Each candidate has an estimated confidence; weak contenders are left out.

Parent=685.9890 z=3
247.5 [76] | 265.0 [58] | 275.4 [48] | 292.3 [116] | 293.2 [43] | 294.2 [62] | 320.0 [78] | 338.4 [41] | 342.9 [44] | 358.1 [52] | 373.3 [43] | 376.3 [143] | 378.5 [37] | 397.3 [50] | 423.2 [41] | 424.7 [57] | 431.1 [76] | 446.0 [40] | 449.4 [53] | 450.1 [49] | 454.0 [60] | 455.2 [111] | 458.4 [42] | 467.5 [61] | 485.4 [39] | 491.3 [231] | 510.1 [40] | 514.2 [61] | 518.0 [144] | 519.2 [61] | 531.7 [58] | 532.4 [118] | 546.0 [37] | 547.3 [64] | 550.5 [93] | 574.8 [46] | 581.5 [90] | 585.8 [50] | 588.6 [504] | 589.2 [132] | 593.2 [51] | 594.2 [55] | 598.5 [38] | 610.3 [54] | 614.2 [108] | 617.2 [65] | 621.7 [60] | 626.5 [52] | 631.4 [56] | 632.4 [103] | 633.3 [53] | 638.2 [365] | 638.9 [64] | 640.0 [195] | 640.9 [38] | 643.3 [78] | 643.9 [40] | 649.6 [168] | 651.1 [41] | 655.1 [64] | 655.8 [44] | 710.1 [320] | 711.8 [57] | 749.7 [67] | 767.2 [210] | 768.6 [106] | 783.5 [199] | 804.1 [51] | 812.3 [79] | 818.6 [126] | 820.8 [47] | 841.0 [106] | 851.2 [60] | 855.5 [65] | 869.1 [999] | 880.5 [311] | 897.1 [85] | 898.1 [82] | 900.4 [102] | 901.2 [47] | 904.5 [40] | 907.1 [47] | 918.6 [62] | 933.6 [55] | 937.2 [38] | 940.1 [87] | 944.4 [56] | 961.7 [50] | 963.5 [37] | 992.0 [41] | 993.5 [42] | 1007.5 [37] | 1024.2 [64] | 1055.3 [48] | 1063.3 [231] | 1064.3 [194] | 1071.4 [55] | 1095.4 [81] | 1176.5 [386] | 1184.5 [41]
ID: [Carbamidomethyl]-YVDEAHQYILEFDGGSR (uncertain, 60%)
Neutral mass: 2054.945 Da
Peak identities: [(292.3, "a2"), (376.3, "y4"), (491.3, "y5"), (532.4, "b8(2+)"), (588.6, "b9(2+)"), (638.2, "y6"), (710.1, "b11(2+)"), (767.2, "y7"), (783.5, "b12(2+)"), (841.0, "b13(2+)"), (869.1, "y15(2+)"), (880.5, "y8"), (900.4, "b7"), (993.5, "y9"), (1063.3, "b8"), (1064.3, "b8 isotope"), (1176.5, "b9")]

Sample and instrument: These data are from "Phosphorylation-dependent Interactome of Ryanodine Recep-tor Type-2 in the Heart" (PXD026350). Origin (species): Mus musculus. Conditions of this sample: material: heart ventricle lysate. The digest was prepared with trypsin. Precursors were fragmented using CID; instrument: LTQ Orbitrap Discovery. MS2 resolution: low (0.5 m/z tolerance).